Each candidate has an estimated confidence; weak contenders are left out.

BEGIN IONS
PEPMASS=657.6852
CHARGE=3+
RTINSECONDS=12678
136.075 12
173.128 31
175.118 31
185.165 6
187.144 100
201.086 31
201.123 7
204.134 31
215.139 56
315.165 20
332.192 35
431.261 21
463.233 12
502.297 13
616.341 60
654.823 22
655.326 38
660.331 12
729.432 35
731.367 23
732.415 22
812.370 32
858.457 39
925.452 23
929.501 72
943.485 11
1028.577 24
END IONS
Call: TLAENEATIVAELNAVQGK 0.75; else ALTENEATIVAELNAVQGK 0.25
Measured neutral mass: 1970.034 Da
Fragment ions, taking the likeliest candidate:
m/z 204.134: y2 +GK
m/z 332.192: y3 +Q
m/z 431.261: y4 +V
m/z 502.297: y5 +A
m/z 616.341: y6 +N
m/z 729.432: y7 +L
m/z 858.457: y8 +E
m/z 929.501: y9 +A
m/z 1028.577: y10 +V
m/z 215.139: b2 +TL
m/z 943.485: b9
m/z 315.165: y3-NH3
m/z 812.370: b8-H2O
m/z 925.452: b9-H2O
m/z 187.144: a2
m/z 201.086: int(AE)

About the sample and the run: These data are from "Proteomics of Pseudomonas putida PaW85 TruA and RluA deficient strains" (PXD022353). The biological material was derived from Pseudomonas putida KT2440. Sample details: strain: PaW85 (KT2440 isogenic); material: whole cells; genotype: rluA deletion; medium: M9 glucose + casamino acids; time: mid-log phase. The proteins underwent trypsin digestion. These spectra were measured on LTQ Orbitrap XL.